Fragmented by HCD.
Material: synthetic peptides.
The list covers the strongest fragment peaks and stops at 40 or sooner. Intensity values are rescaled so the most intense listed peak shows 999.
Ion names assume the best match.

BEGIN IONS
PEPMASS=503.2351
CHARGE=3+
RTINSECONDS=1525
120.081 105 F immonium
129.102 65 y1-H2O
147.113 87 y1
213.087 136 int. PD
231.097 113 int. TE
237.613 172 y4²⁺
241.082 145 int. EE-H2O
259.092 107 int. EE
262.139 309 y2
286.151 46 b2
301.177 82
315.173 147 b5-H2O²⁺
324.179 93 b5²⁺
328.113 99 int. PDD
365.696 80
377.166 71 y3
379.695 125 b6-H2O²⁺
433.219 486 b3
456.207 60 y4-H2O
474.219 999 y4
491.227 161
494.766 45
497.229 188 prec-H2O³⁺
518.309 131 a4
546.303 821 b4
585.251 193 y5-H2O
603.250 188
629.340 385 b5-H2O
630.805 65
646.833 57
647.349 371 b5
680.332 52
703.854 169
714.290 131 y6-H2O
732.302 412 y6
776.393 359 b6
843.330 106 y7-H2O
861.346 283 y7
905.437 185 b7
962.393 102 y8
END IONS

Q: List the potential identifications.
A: REFLTEEEPDDK (confidence 0.99)

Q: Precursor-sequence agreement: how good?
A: With a calculated m/z of 503.2352, the error comes to -0.2 ppm.

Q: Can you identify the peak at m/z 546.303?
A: The m/z 546.303 peak is b4, meaning the first 4 residues (REFL), charge 1+.

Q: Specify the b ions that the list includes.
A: b2, b3, b4, b5, b6 and b7.

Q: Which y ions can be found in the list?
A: y1, y2, y3, y4, y6, y7 and y8.